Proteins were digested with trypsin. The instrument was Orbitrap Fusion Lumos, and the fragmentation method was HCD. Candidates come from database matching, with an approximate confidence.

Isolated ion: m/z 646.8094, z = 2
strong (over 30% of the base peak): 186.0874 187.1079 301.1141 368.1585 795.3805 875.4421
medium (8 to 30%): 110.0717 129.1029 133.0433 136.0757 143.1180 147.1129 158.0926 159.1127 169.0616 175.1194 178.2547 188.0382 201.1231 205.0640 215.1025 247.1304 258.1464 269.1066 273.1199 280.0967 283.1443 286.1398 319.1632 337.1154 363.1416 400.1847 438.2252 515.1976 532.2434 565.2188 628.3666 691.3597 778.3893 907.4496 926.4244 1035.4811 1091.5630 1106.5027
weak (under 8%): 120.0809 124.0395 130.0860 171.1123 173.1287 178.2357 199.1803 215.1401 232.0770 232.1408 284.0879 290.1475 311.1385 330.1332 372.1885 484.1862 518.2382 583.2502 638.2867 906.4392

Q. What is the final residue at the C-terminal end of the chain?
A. Residue: arginine (R).

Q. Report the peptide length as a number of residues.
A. Peptide length = 12 residues.

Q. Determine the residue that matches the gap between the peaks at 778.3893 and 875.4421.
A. With a residue mass of 97.0528, proline (P) matches the gap of 97.0528.

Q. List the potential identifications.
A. SVAC[+57.0215]PSSAMNLR
Probability: 0.99

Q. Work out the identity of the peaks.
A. 175.1194 -> y1 | 691.3597 -> y6 | 778.3893 -> y7 | 875.4421 -> y8 | 438.2252 -> y8^2 | 1035.4811 -> y9 | 518.2382 -> y9^2 | 1106.5027 -> y10 | 187.1079 -> b2 | 258.1464 -> b3 | 158.0926 -> y1-NH3 | 159.1127 -> a2 | 638.2867 -> prec-NH3^2 | 133.0433 -> imm. C(cam)

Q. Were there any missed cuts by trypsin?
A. The peptide contains none.